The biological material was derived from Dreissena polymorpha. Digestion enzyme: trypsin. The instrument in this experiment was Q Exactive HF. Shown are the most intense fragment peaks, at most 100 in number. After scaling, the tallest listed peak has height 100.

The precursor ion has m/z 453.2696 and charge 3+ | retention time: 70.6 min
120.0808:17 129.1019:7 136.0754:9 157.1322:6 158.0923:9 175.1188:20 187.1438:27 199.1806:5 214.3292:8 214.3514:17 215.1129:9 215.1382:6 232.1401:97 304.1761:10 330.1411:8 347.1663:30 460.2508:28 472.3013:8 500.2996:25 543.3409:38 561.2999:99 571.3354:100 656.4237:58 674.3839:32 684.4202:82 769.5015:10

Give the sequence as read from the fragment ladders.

The precursor's neutral mass is 1356.787 Da, given m/z 453.2696 and charge 3+.

y series, C-terminal residue first, counted from water plus a proton (19.018):
y1 175.1188: +156.1010 = R
y2 232.1401: +57.0213 = G
y3 347.1663: +115.0262 = D
y4 460.2508: +113.0845 = L/I
y5 561.2999: +101.0491 = T
y6 674.3839: +113.0840 = L/I
From the last y ion up to MH+: 683.41 = unidentified residues

b ions: N-terminus first, starting mass one proton (1.007):
b2 304.1761: +303.1688 = possibly F + R (order not shown)
b4 500.2996: +196.1235 = possibly P + V (order not shown)
b5 571.3354: +71.0358 = A
b6 684.4202: +113.0848 = L/I

That gives (303.1688 Da)(196.1235 Da)ALLTLDGR; these steps do not settle the rest. Each L may be isoleucine.

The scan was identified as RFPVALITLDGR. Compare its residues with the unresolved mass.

- RF: calculated 303.170, observed 303.1688
- PV: calculated 196.121, observed 196.1235
The whole peptide comes to 1356.788 Da, against 1356.787 measured.

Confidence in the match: confident
Annotation:
  120.0808 F immonium
  158.0923 y1-NH3+
  175.1188 y1+
  187.1438 internal IT-CO
  215.1129 y2-NH3+
  215.1382 internal IT
  232.1401 y2+
  304.1761 b2+
  330.1411 y3-NH3+
  347.1663 y3+
  460.2508 y4+
  472.3013 a4+
  500.2996 b4+
  543.3409 a5+
  561.2999 y5+
  571.3354 b5+
  656.4237 a6+
  674.3839 y6+
  684.4202 b6+